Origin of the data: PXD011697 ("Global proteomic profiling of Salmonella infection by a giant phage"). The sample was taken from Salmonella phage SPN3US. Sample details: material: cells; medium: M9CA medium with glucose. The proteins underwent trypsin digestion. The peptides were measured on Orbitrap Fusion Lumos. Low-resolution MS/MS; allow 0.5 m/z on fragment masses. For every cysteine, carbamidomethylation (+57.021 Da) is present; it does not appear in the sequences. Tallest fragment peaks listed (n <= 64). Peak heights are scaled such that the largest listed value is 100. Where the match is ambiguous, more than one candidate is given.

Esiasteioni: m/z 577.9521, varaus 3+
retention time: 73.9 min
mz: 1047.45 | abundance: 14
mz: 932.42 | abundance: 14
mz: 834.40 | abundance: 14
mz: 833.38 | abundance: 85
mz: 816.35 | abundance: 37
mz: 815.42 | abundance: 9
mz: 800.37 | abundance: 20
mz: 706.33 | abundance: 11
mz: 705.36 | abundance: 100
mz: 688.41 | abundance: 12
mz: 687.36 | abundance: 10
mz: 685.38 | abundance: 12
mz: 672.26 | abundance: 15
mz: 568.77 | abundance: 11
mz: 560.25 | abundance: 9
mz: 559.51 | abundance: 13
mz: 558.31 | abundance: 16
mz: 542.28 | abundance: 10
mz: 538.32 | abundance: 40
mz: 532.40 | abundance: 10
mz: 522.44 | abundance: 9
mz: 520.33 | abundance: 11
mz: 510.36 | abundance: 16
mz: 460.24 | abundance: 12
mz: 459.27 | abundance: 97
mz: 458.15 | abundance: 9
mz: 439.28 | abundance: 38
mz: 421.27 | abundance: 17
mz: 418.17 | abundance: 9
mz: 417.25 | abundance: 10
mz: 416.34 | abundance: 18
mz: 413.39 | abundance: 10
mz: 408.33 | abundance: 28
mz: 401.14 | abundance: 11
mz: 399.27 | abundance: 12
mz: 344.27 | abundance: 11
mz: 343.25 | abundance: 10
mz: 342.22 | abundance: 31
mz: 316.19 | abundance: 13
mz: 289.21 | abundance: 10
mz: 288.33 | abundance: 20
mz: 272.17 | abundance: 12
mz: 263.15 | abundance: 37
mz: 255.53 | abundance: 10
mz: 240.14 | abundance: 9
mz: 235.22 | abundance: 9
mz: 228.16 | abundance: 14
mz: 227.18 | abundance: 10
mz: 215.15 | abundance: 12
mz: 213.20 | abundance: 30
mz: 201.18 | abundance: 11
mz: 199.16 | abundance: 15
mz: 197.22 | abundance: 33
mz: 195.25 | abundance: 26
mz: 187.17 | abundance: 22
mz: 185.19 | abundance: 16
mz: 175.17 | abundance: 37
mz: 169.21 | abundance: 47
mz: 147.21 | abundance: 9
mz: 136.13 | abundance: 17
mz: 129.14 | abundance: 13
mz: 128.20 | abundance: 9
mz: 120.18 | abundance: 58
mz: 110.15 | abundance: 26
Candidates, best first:
1) (+42.01)-LGEPVFDVQECQIR (probable, 85%)
PTMs: acetylation on the N-terminus
Share of listed intensity explained: 48%
Bond coverage: 11 of 13
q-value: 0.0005
Peak assignments:
  175.17 y1
  288.33 y2
  416.34 y3
  705.36 y5
  833.38 y6
  932.42 y7
  1047.45 y8
  213.20 b2
  342.22 b3
  439.28 b4
  538.32 b5
  685.38 b6
  800.37 b7
  399.27 y3-NH3
  558.31 y4-H2O
  815.42 y6-H2O
  421.27 b4-H2O
  520.33 b5-H2O
  128.20 a1
  185.19 a2
  510.36 a5
  120.18 imm. F
  706.33 y5 M+1
  834.40 y6 M+1